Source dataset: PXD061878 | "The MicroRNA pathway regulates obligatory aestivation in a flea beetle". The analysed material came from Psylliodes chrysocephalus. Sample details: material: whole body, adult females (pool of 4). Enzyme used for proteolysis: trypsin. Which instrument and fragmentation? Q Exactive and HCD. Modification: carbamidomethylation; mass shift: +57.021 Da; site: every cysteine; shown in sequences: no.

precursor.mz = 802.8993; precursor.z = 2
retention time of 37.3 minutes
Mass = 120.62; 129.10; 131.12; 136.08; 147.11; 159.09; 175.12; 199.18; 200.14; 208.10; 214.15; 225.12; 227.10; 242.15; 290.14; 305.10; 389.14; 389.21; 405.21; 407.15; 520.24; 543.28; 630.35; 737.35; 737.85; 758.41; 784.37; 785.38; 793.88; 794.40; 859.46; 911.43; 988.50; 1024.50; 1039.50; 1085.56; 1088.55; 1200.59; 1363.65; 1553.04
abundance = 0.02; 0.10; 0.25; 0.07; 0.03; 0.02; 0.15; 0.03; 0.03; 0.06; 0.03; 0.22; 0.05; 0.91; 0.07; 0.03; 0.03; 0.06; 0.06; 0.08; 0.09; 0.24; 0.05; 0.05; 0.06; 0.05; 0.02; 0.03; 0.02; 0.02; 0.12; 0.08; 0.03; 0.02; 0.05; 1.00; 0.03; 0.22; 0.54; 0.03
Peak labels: 136.08 Y immonium, 175.12 y1, 214.15 a2, 225.12 b2-17, 227.10 internal PE, 242.15 b2, 290.14 y2, 389.21 y3, 405.21 b3, 407.15 internal QYD, 520.24 b4, 543.28 y9(2+), 630.35 y5, 737.35 y12-18(2+), 737.85 y12-17(2+), 758.41 y6, 793.88 prec-18(2+), 859.46 y7, 988.50 y8, 1085.56 y9, 1200.59 y10, 1363.65 y11
Proposed sequence: IQYDPETQQLVDR (99%)
Mods: none | Theoretical neutral mass: 1603.7842 Da | Error: -0.1 ppm | Cleavages seen: 10 of 12 | From protein: Glucosidase 2 subunit beta (PSYICH_LOCUS3215, A0A9P0G9I6) | Protein positions: 364-376 | Species: Psylliodes chrysocephalus | Observed mass: 1603.784 Da